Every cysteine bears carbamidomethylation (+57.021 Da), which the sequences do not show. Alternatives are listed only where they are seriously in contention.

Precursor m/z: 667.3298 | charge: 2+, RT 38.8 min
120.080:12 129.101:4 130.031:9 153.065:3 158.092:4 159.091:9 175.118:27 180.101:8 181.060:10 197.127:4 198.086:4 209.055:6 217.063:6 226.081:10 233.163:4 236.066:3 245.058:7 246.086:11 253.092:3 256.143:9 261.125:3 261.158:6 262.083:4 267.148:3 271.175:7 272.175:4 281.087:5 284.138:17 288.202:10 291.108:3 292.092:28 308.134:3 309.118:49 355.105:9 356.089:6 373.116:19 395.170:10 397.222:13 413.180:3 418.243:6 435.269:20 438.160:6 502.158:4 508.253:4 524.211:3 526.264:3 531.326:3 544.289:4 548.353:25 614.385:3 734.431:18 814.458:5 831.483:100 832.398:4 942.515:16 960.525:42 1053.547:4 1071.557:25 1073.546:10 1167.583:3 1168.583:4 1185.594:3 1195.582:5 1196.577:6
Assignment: MNQEPWLFLR
Match confidence: 90%
PTMs: none | Elemental formula: C62H92N16O15S | Calculated monoisotopic mass: 1332.6649 Da | Precursor mass error: -14.9 ppm | Intensity explained: 60%
Annotation: 120.080 F immonium; 158.092 y1-NH3; 159.091 W immonium; 175.118 y1; 233.163 internal LF-CO; 246.086 b2; 256.143 internal PW-CO; 261.158 internal LF; 271.175 y2-NH3; 284.138 internal PW; 288.202 y2; 395.170 internal EPW-H2O; 397.222 internal PWL; 413.180 internal EPW; 418.243 y3-NH3; 435.269 y3; 526.264 internal EPWL; 531.326 y4-NH3; 544.289 internal PWLF; 548.353 y4; 734.431 y5; 814.458 y6-NH3; 831.483 y6; 942.515 y7-H2O; 960.525 y7; 1071.557 y8-NH3; 1185.594 y9-NH3

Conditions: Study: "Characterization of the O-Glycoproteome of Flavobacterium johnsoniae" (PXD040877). The sample was sourced from Flavobacterium johnsoniae UW101. Sample details: strain: UW101; material: soluble fraction; extract: SDS-PAGE gel bands, trypsin digest. The digestion used trypsin. The instrument was Orbitrap Fusion Lumos.